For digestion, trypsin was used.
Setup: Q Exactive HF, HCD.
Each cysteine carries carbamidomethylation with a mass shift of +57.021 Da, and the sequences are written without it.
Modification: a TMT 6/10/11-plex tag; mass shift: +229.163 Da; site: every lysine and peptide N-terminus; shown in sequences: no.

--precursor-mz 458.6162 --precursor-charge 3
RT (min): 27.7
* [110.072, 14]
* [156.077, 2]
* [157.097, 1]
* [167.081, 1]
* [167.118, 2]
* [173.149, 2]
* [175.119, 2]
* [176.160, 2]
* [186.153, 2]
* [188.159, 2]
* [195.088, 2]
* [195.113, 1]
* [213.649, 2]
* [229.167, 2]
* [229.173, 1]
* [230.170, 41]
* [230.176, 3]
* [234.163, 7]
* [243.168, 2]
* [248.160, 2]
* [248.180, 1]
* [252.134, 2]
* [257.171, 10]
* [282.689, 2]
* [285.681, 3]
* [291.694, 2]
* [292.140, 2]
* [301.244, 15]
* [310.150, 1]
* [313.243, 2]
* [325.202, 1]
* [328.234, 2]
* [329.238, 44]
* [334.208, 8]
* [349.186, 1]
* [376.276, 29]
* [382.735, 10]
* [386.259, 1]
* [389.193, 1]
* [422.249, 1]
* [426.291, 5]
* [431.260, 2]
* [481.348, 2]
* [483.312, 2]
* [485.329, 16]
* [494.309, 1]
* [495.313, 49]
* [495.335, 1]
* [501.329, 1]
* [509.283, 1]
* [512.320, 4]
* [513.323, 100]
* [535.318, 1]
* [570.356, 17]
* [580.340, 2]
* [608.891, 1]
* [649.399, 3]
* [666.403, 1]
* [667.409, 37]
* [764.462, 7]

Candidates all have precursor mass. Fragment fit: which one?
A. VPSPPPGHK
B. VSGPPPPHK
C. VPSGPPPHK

Option A: VPSPPPGHK.

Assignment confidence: 99%
Assigned peaks:
110.072: H immonium
167.118: int(PP-CO)
195.088: int(GH)
195.113: int(PP)
230.170: intact tag
252.134: int(PPG)
257.171: y2²⁺
285.681: y3²⁺
292.140: int(PGH)
301.244: a1
329.238: b1
334.208: y4²⁺
349.186: int(PPPG)
376.276: y1
382.735: y5²⁺
389.193: int(PPGH)
426.291: b2
431.260: y6²⁺
485.329: a3
495.313: b3-H2O
513.323: b3
570.356: y3
649.399: y4-H2O
667.409: y4
764.462: y5